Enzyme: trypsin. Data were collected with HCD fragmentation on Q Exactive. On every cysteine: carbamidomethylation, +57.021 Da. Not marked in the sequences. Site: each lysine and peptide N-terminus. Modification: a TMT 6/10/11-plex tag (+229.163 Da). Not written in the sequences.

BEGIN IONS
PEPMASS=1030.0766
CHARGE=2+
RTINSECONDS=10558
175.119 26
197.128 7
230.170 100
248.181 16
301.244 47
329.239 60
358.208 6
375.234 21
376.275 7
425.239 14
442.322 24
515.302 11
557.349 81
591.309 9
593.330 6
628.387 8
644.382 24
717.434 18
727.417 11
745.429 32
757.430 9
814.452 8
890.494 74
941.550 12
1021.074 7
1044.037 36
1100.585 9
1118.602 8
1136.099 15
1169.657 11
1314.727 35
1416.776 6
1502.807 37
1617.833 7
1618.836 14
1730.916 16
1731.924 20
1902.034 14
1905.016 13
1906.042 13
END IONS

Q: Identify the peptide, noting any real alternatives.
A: VLDSTPVLDSVLSESLR (almost certain)

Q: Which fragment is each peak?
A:
y1	175.119
y3	375.234
y5	591.309
y8	890.494
y10	1118.602
y12	1314.727
y14	1502.807
y15	1617.833
y16	1730.916
b1	329.239
b2	442.322
b3	557.349
b4	644.382
b5	745.429
b7	941.550
b9	1169.657
y3-NH3	358.208
y10-H2O	1100.585
b5-H2O	727.417
a1	301.244
a5	717.434
p-H2O(2+)	1021.074
int(PV)	197.128
int(PVLD)	425.239
cleaved tag	230.170
y16 13C	1731.924

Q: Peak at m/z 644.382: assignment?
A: mz=644.382; ion=b4; description=the first 4 residues (VLDS), charge 1+